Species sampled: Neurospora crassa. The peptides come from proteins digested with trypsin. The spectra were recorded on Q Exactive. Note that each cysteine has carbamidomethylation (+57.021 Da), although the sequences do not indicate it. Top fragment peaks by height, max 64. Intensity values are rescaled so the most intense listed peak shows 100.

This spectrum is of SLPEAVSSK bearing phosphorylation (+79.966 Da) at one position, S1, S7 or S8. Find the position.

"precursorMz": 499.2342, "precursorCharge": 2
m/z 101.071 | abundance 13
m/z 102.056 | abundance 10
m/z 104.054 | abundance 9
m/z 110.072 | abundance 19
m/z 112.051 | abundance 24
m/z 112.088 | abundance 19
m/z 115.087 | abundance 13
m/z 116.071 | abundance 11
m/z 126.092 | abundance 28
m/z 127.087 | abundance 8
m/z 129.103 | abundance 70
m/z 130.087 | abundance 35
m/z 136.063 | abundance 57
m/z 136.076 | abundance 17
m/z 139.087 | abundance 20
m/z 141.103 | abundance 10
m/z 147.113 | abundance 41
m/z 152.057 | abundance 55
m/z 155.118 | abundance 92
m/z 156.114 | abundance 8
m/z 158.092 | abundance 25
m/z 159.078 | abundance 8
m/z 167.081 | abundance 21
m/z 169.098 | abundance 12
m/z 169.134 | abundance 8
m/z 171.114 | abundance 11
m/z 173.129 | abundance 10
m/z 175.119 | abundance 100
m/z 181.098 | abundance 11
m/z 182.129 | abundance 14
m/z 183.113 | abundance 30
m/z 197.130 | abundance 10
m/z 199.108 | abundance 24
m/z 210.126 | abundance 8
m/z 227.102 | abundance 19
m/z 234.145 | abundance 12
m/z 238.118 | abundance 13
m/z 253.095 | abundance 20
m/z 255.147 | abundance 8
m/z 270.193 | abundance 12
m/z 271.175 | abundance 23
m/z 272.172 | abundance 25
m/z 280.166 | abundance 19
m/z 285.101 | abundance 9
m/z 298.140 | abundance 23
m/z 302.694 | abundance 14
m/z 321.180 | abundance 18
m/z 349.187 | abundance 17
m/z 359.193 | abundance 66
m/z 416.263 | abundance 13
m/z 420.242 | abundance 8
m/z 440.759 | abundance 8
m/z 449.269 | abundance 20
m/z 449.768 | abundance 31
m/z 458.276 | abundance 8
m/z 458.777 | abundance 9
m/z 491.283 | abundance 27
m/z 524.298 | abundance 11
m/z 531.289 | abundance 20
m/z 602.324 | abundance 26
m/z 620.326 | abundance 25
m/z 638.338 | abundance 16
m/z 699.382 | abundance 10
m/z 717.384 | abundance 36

S1 accounts for y7^2+ at 359.193, y5 at 491.283 and y7 at 717.384, which S7 cannot do. Judged by y7^2+ at 359.193, y5 at 491.283 and y7 at 717.384, the fit is to S1 and not to S8. The modified site is S1, giving S[Phospho]LPEAVSSK.

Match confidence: high, 99%
Explained peaks: 129.10 y1-H2O, 359.19 y7^2+, 147.11 y1, 717.38 y7, 130.09 y1-NH3, 183.11 b2-H3PO4, 491.28 y5, 620.33 y6, 298.14 int. PEA, 253.10 a2, 280.17 b3-H3PO4, 321.18 y3, 234.15 y2, 102.06 immonium E, 420.24 y4